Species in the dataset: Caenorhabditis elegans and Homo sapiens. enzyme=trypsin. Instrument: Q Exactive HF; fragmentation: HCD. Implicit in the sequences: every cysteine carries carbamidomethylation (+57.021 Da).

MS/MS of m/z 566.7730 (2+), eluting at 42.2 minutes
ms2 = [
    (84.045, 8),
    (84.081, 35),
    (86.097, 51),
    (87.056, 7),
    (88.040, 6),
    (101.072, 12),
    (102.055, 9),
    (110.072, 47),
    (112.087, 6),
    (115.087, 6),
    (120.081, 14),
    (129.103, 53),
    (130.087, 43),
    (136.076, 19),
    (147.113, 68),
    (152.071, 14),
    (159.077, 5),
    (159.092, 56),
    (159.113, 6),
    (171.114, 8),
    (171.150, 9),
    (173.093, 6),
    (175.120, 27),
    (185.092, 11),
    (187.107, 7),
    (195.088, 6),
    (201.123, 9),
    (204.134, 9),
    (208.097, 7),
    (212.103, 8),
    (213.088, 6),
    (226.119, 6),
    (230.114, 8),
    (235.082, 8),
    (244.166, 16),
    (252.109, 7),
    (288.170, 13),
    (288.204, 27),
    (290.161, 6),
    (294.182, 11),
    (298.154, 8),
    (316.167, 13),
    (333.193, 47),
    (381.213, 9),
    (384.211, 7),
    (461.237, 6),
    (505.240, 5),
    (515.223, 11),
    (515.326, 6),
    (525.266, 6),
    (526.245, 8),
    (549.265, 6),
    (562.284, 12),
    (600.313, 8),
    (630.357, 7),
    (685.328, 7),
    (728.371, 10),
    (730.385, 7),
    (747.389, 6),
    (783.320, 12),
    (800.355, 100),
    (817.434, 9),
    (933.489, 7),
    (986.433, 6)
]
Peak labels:
84.045 → imm. E-18
84.081 → imm. K-17
86.097 → imm. L/I
87.056 → imm. N
88.040 → imm. D
102.055 → imm. E
112.087 → imm. R-17
129.103 → y(1)-18
130.087 → y(1)-17
147.113 → y(1)
159.092 → imm. W
171.114 → IG internal
316.167 → y(2)-17
333.193 → y(2)
505.240 → y(4)
515.223 → b(4)
600.313 → y(5)-18
685.328 → b(6)
783.320 → b(7)-17
800.355 → b(7)
986.433 → b(8)
Suggested sequence: RDENIGDWK (99%)
PTMs: none
Share of listed intensity explained: 56%
Precursor neutral mass: 1131.531 Da
Order not fixed by the main ion series: R1-N4